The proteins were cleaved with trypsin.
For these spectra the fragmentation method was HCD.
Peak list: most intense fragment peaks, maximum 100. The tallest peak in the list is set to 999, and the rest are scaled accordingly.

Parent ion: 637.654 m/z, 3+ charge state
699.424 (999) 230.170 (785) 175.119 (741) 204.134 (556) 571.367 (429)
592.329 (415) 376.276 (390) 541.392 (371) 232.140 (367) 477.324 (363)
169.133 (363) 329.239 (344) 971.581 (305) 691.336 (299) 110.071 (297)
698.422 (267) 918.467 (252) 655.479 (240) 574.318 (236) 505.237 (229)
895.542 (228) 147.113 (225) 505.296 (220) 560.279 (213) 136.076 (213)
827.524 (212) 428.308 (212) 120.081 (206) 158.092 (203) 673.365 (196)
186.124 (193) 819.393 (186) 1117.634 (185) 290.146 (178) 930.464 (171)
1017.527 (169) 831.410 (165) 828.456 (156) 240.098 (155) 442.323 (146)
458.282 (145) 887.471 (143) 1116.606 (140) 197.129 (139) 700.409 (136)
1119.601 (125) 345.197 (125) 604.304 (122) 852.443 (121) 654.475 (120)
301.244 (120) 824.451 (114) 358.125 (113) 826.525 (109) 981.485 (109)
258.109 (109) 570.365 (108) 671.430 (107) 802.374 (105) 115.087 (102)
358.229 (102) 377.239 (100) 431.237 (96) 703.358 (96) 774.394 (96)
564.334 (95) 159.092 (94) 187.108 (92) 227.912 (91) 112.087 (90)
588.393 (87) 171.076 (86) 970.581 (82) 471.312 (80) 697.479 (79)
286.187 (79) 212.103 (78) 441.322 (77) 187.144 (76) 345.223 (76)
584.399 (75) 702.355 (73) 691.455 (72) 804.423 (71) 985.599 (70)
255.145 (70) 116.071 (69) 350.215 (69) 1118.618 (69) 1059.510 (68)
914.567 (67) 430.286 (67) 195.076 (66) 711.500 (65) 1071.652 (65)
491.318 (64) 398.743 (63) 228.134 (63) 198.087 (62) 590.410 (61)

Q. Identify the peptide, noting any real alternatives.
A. [TMT6plex]-FQSPYEEQLEQQR [high]

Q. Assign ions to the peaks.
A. 175.119: y(1)+ | 431.237: y(3)+ | 560.279: y(4)+ | 673.365: y(5)+ | 930.464: y(7)+ | 1059.510: y(8)+ | 377.239: b(1)+ | 505.296: b(2)+ | 592.329: b(3)+ | 852.443: b(5)+ | 981.485: b(6)+ | 158.092: y(1)-NH3+ | 574.318: b(3)-H2O+ | 564.334: a(3)+ | 824.451: a(5)+ | 112.087: R-NH3 immonium | 120.081: F immonium | 136.076: Y immonium | 230.170: intact tag

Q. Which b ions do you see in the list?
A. b1, b2, b3, b5 and b6.

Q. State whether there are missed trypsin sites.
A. Count: 0.

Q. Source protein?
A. Golgi integral membrane protein 4 (GOLIM4, O00461), residues 403 to 415.